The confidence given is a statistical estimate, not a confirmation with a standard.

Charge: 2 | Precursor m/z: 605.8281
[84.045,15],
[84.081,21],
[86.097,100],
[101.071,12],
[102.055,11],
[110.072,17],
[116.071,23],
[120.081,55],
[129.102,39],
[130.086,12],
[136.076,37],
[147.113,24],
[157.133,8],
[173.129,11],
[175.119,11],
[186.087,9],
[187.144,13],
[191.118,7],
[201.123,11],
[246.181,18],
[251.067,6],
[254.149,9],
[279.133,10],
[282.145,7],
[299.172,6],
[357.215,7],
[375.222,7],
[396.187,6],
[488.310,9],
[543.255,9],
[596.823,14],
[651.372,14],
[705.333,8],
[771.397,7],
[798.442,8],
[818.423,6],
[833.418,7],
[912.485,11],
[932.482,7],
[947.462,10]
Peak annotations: 147.113 is y1 +K | 246.181 is y2 +V | 375.222 is y3 +E | 488.310 is y4 +L | 651.372 is y5 +Y | 798.442 is y6 +F | 912.485 is y7 +N | 186.087 is b2 +QG | 299.172 is b3 +I | 129.102 is y1-18 | 130.086 is y1-17 | 357.215 is y3-18 | 282.145 is b3-17 | 396.187 is b4-17 | 543.255 is b5-17 | 705.333 is b6-18 | 818.423 is b7-18 | 947.462 is b8-18 | 101.071 is a1 | 596.823 is p-18^2 | 84.045 is E-18 immonium | 84.081 is K-17 immonium | 86.097 is L/I immonium | 102.055 is E immonium | 120.081 is F immonium | 136.076 is Y immonium
Proposed peptide: QGINFYLEVK (99%)
Mods: none
Matched intensity: 76%
Cleavages seen: 8 of 9
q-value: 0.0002
Residues whose order the peaks leave open: Q1-G2

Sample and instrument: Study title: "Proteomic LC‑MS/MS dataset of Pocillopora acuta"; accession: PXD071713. Species of origin: Pocillopora acuta. The sample: material: whole larvae (pool of 10); time: planula larva. Proteins were cut into peptides with trypsin. Mass spectrometer: Q Exactive HF. Fragmentation method: HCD.